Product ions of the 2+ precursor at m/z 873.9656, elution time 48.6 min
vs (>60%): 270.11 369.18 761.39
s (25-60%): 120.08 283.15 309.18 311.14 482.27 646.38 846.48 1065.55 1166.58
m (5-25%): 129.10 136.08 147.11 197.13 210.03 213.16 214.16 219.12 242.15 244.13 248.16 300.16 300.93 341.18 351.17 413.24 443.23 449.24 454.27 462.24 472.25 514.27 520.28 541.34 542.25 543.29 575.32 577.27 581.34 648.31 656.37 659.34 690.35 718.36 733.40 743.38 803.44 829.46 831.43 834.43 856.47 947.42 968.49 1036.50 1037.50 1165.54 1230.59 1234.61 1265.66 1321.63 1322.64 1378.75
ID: [+26.0157]-ENVLVTPHTAFYTTK [0.90]
Calculated mass: 1745.8988 Da
Error: +10.2 ppm
Bond coverage: 10 of 14
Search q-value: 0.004
Measured neutral mass: 1745.917 Da
Residues the ladder does not order: E1-N2, T9-A10, F11-T13
Interpreted peaks: immonium F 120.08; y1-H2O 129.10; immonium Y 136.08; y1 147.11; int VL 213.16; int AF 219.12; y2 248.16; b2 270.11; int FY-CO 283.15; int FY 311.14; a3 341.18; b3-H2O 351.17; b3 369.18; a4 454.27; b4 482.27; b5 581.34; y5 659.34; y7 831.43; y8 968.49; y9 1065.55; y10 1166.58; y11 1265.66; y12 1378.75

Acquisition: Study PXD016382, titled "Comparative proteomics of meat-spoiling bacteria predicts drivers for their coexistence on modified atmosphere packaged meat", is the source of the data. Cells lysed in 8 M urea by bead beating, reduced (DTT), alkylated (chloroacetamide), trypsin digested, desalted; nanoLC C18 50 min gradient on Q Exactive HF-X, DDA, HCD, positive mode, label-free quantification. Sample details: material: bacterial cells; medium: meat simulation medium; time: exponential growth phase. Proteolytic enzyme: trypsin. Run on Q Exactive HF-X, fragmented with HCD.